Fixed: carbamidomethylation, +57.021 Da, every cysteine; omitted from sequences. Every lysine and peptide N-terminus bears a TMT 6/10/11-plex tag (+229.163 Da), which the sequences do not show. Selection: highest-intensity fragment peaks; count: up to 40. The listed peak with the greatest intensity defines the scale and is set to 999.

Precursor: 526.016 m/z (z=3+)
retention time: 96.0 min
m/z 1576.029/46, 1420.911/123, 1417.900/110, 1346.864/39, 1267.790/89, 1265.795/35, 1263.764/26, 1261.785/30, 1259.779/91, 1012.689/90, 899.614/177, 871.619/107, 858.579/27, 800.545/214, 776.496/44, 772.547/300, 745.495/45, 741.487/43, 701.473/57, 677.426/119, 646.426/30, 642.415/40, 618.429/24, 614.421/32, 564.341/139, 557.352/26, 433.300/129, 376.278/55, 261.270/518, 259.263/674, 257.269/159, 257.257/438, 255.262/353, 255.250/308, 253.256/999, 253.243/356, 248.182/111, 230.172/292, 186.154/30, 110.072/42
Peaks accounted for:
376.278	y1 +K
433.300	y2 +G
564.341	y3 +M
677.426	y4 +L
776.496	y5 +V
701.473	b3 +GKG
800.545	b4 +V
899.614	b5 +V
772.547	a4
871.619	a5
1576.029	parent
230.172	whole tag
Sequences that fit:
- GKGVVLMGK [very strong, 99%]
Elemental formula: C63[13C]12H133N14[15N]3O16S | Calculated monoisotopic mass: 1575.0151 Da | Bonds covered: 6 of 8 | Order taken from the database: G1-G3

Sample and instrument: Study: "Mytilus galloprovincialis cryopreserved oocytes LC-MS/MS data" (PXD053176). The sample analysed here came from Mytilus galloprovincialis. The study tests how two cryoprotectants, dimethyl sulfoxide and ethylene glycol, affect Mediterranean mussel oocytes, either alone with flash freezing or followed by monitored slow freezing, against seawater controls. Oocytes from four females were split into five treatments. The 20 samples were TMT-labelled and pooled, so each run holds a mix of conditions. Conditions of this sample: material: oocytes; multiplexed conditions: seawater control, DMSO 1.5 M, ethylene glycol 1.5 M, each cryoprotectant with flash freezing or monitored slow freezing; fraction: 8. The protease used was trypsin. Instrument of acquisition: LTQ Orbitrap Elite.